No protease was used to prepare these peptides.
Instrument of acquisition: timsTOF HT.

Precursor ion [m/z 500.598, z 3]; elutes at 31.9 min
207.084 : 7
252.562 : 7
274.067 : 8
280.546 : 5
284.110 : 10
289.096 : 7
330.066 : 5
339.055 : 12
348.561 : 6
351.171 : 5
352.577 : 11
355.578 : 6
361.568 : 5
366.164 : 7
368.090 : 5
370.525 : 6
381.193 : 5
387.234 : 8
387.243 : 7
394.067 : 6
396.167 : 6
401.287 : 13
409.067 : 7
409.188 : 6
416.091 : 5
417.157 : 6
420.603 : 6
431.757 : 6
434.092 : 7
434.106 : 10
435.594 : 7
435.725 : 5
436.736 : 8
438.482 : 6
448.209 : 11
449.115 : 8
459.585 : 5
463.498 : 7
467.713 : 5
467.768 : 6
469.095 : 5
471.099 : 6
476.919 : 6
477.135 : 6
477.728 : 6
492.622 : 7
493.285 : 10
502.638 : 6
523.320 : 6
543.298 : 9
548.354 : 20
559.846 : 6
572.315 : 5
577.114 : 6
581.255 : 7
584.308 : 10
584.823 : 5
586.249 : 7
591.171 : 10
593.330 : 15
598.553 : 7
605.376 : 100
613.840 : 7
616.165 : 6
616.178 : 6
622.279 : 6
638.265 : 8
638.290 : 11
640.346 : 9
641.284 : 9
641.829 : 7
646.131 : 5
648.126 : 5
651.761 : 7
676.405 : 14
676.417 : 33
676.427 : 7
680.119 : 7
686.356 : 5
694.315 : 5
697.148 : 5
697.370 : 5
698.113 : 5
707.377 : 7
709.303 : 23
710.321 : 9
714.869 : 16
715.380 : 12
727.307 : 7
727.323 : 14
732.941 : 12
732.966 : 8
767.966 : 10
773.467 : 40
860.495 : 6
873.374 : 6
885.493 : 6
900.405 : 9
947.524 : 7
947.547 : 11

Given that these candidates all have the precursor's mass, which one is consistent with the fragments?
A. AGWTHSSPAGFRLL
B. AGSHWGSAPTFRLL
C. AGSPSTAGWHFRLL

AGWTHSSPAGFRLL, labeled A. The b and y ion matches total 13 for A, 4 for B and 4 for C.

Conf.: 99%
Annotation: y7++ 387.234, y3 401.287, b9++ 448.209, b10-H2O++ 467.713, y13+++ 476.919, y4 548.354, y11-H2O++ 584.308, y11++ 593.330, y5 605.376, b6-H2O 622.279, y6 676.417, y12++ 686.356, b7-H2O 709.303, y13++ 714.869, b7 727.323, y7 773.467, y8 860.495, y9 947.524